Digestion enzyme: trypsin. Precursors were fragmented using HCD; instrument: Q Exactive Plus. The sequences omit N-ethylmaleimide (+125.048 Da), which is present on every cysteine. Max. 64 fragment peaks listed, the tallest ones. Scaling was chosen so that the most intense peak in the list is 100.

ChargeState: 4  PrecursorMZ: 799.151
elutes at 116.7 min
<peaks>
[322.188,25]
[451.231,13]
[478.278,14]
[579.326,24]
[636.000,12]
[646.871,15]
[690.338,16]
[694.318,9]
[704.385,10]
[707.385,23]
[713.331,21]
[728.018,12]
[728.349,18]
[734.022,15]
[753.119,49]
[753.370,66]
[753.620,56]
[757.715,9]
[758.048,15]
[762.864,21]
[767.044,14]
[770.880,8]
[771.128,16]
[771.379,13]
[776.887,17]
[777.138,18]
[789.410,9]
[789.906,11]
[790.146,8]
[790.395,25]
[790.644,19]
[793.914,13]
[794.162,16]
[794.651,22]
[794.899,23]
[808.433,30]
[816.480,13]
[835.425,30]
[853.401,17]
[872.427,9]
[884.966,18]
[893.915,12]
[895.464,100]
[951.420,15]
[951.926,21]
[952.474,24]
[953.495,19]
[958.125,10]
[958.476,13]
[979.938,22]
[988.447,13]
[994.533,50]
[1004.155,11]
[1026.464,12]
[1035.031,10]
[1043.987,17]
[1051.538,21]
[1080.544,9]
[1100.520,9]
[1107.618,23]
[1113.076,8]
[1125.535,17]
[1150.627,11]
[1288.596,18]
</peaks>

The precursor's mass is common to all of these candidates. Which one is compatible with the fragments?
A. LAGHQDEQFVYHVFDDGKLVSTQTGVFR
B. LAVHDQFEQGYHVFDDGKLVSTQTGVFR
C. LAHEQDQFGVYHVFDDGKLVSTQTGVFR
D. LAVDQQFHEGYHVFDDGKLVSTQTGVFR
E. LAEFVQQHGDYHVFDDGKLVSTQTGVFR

C, LAHEQDQFGVYHVFDDGKLVSTQTGVFR.

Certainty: very strong
Peak labels: 322.188 -> b3; 451.231 -> b4; 478.278 -> y4; 579.326 -> y5; 636.000 -> y17+++; 646.871 -> y12++; 694.318 -> b6; 704.385 -> y13++; 707.385 -> y6; 713.331 -> b12++; 734.022 -> b19+++; 753.119 -> y26++++; 753.370 -> y26++++ 13C; 753.620 -> y26++++ 13C2; 762.864 -> b13++; 767.044 -> b20+++; 770.880 -> y27++++; 771.128 -> y27++++ 13C; 771.379 -> y27++++ 13C2; 794.651 -> precursor-H2O++++; 794.899 -> precursor-NH3++++; 808.433 -> y7; 835.425 -> y15++; 872.427 -> b23+++; 884.966 -> y16++; 893.915 -> b15++; 895.464 -> y8; 951.420 -> b16++; 951.926 -> b16++ 13C; 953.495 -> y17++; 979.938 -> b17++; 994.533 -> y9; 1026.464 -> b9; 1035.031 -> y18++; 1043.987 -> b18++; 1100.520 -> b19++; 1107.618 -> y10; 1113.076 -> y20++; 1125.535 -> b10; 1288.596 -> b11